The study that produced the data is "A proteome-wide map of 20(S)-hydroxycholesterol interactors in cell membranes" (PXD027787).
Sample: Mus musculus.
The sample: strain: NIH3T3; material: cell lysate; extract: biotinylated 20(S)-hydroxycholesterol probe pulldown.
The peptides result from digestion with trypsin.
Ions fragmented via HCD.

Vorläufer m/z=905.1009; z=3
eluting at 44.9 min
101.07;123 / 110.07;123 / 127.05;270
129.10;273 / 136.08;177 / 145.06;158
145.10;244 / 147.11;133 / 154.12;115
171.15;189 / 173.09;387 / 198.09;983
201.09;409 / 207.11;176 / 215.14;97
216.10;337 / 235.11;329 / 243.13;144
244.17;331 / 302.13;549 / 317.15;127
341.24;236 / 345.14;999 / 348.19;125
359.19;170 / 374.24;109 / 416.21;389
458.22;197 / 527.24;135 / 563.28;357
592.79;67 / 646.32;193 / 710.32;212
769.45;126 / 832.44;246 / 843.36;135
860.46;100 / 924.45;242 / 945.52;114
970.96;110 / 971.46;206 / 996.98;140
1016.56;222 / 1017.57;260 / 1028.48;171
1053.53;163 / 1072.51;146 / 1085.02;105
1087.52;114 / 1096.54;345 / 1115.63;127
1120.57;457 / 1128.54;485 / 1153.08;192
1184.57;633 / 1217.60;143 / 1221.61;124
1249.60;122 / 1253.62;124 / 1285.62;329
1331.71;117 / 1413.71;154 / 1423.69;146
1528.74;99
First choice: (carb)-TAELSLDQFHDKTPYTIM(ox)FGPDK
Reliability: fairly confident, 90%
Calculated mass: 2712.2741 Da
Explained intensity: 67%
Bond coverage: 18 of 22
Source protein: Calnexin (Canx, P35564)
Residues: 172-194
Neutral mass: 2712.281 Da
Explained peaks: 147.11 -> y_1; 359.19 -> y_3; 416.21 -> y_4; 563.28 -> y_5; 710.32 -> y_6; 924.45 -> y_8; 1087.52 -> y_9; 1184.57 -> y_10; 592.79 -> y_10^2; 1285.62 -> y_11; 1413.71 -> y_12; 1528.74 -> y_13; 970.96 -> y_16^2; 1028.48 -> y_17^2; 1085.02 -> y_18^2; 1128.54 -> y_19^2; 1249.60 -> y_21^2; 145.06 -> b_1; 216.10 -> b_2; 345.14 -> b_3; 458.22 -> b_4; 129.10 -> y_1-H2O; 646.32 -> y_6-CH4SO; 860.46 -> y_8-CH4SO; 1120.57 -> y_10-CH4SO; 1221.61 -> y_11-CH4SO; 1096.54 -> y_19-CH4SO^2; 1217.60 -> y_21-CH4SO^2; 198.09 -> b_2-H2O; 527.24 -> b_5-H2O; 317.15 -> a_3; 173.09 -> internal-AE-CO; 201.09 -> internal-AE; 215.14 -> internal-TI; 243.13 -> internal-EL; 101.07 -> Q immonium; 110.07 -> H immonium; 136.08 -> Y immonium; 971.46 -> y_16^2 M+1